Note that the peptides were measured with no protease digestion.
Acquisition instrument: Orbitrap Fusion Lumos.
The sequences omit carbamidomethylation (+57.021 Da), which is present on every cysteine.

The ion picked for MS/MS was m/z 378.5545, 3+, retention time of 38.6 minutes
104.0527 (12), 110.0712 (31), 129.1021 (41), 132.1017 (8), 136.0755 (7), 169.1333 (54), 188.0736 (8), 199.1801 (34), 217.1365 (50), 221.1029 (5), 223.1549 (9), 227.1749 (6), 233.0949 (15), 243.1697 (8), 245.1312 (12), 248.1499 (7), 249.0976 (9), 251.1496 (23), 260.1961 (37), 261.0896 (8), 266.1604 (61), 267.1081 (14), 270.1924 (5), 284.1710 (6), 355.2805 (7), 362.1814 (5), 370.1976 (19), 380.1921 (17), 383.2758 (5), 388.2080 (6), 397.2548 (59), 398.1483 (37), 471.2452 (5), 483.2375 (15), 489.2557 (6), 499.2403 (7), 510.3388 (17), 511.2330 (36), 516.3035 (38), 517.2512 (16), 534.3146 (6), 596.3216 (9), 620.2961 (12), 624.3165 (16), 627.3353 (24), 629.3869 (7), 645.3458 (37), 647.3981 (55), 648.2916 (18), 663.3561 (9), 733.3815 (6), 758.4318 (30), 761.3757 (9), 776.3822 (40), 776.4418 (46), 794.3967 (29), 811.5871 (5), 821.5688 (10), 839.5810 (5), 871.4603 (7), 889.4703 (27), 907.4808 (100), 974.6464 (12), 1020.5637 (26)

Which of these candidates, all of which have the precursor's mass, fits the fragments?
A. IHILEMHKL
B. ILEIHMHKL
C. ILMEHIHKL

C, which is ILMEHIHKL. b and y ions matched in the spectrum: 5 for A, 6 for B and 10 for C.

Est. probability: 0.99
Peak labels:
y1	132.1017
y2	260.1961
y3	397.2548
y4	510.3388
y5	647.3981
y6	776.4418
y7	907.4808
y8	1020.5637
b2	227.1749
b5	624.3165
y2-NH3	243.1697
y6-H2O	758.4318
y7-H2O	889.4703
a2	199.1801
a5	596.3216
EHI-H2O internal	362.1814
EHI internal	380.1921
HIH internal	388.2080
MEH internal	398.1483
LMEH internal	511.2330
HIHK internal	516.3035
EHIH internal	517.2512
imm M	104.0527
imm H	110.0712